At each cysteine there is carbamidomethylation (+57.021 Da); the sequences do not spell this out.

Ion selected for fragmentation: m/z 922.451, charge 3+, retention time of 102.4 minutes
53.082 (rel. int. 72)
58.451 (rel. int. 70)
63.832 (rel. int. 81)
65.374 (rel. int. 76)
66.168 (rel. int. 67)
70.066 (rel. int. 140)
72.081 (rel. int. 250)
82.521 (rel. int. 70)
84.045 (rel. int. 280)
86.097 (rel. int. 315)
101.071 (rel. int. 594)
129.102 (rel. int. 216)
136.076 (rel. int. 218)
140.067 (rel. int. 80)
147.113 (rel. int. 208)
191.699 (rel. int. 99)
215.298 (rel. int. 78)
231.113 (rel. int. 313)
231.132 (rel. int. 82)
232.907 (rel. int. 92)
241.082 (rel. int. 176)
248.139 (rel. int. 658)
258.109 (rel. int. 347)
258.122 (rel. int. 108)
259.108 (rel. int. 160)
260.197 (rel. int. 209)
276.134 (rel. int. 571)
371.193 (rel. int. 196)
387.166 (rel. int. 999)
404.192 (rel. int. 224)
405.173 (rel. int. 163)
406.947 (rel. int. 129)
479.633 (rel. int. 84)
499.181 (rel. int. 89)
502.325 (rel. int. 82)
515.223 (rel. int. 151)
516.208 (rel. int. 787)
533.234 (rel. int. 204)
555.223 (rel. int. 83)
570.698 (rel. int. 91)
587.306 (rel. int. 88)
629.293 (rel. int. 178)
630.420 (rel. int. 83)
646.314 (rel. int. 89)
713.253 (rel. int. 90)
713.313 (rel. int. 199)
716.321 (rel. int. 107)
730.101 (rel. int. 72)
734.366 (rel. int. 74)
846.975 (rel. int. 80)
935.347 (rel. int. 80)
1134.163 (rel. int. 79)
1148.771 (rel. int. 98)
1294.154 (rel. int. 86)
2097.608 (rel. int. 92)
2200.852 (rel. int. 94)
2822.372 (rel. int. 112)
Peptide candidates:
- QFQELSSYVSGPYDQDAGYKELLK (confidence 0.90)
PTMs: none; Molecular formula: C125H185N29O42; Calculated mass: 2764.3232 Da; Matched intensity: 71%; From protein: Glucose-6-phosphate 1-dehydrogenase (CNAG_03245, J9VSV4); Protein's organism: Cryptococcus neoformans
Annotated peaks: 387.17 (b3-NH3), 516.21 (b4-NH3), 248.14 (a2), 101.07 (a1), 276.13 (b2), 258.11 (int QE), 86.10 (imm L/I), 84.05 (imm E-H2O), 72.08 (imm V), 404.19 (b3), 136.08 (imm Y), 129.10 (y1-H2O), 260.20 (y2), 147.11 (y1), 533.23 (b4), 371.19 (int QEL), 629.29 (b5-NH3), 405.17 (int FQE), 259.11 (b2-NH3), 515.22 (b4-H2O), 70.07 (imm P), 258.12 (b2-H2O), 716.32 (b6-NH3), 646.31 (b5), 630.42 (y5), 502.33 (y4)

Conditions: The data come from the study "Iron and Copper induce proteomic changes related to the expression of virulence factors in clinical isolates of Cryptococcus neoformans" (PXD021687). organism=Cryptococcus neoformans VNI. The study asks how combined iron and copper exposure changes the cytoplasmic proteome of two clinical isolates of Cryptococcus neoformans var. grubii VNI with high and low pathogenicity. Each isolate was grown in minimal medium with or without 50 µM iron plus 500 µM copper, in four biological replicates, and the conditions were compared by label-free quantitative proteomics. Cells were broken by bead beating in lysis buffer and the cytoplasmic extract was cleaned on a concentrator gel. Proteins were reduced, alkylated and digested in-gel with trypsin. Label-free nanoLC-MS/MS was run on an EASY-nLC1000 with a Q Exactive HF. Sample details: strain: clinical isolate 2807 (VNI); material: cytoplasmic protein extract of yeast cells; medium: minimal medium. Digestion was done with trypsin. The mass spectrometer was Q Exactive HF.